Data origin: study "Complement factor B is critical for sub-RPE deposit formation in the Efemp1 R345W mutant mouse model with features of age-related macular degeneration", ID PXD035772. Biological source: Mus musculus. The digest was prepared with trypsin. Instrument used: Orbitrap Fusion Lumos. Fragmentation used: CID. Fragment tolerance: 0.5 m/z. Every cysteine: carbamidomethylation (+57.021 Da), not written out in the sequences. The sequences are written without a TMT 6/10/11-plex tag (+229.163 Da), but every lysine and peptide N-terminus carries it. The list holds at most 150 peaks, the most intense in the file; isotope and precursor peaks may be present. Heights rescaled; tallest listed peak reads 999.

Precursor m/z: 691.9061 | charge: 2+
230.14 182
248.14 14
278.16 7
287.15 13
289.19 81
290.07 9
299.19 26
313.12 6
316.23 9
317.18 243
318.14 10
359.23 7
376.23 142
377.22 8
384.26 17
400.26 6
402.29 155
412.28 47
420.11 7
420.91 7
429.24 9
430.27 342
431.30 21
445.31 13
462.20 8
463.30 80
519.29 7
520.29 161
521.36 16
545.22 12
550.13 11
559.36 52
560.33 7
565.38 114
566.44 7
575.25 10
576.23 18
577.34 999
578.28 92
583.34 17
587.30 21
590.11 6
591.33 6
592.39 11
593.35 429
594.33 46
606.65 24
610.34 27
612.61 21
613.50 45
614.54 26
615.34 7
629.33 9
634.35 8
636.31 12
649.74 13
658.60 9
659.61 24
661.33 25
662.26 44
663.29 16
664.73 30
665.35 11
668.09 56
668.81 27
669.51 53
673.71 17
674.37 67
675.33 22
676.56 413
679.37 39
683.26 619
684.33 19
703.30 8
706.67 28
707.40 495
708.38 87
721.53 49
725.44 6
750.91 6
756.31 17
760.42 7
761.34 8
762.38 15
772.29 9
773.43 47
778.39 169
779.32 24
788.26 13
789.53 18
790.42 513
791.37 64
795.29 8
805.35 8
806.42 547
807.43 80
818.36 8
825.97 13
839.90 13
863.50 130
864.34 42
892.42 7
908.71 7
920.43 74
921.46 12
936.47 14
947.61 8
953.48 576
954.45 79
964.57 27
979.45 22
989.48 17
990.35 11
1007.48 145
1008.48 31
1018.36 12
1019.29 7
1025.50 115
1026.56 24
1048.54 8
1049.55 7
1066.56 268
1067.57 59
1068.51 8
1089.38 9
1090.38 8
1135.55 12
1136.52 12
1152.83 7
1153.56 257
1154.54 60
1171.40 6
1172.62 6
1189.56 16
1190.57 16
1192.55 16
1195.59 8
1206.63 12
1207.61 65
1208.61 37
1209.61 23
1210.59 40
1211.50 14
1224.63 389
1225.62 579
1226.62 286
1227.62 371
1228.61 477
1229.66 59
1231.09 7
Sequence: SLYNVGGSK
Estimated confidence: very strong, 99%
Next best: -
PTMs: only the fixed ones
Theoretical neutral mass: 1381.7971 Da
Species: Mus musculus
Precursor neutral mass: 1381.798 Da
Order not shown by the fragments: none
Ions assigned: y1 (376.23) | y2 (463.30) | y3 (520.29) | y4 (577.34) | y5 (676.56) | y6 (790.42) | y7 (953.48) | y8 (1066.56) | b1 (317.18) | b2 (430.27) | b3 (593.35) | b4 (707.40) | b5 (806.42) | b6 (863.50) | b7 (920.43) | b8 (1007.48) | y4-H2O (559.36) | y6-NH3 (773.43) | b2-H2O (412.28) | a1 (289.19) | a2 (402.29) | a3 (565.38) | a4 (679.37) | precursor-H2O^2 (683.26) | y1 M+1 (377.22) | b2 M+1 (431.30) | y3 M+1 (521.36) | y4 M+1 (578.28) | b3 M+1 (594.33) | b4 M+1 (708.38) | y6 M+1 (791.37) | b5 M+1 (807.43) | b6 M+1 (864.34) | b7 M+1 (921.46) | y7 M+1 (954.45) | b8 M+1 (1008.48) | y8 M+1 (1067.57)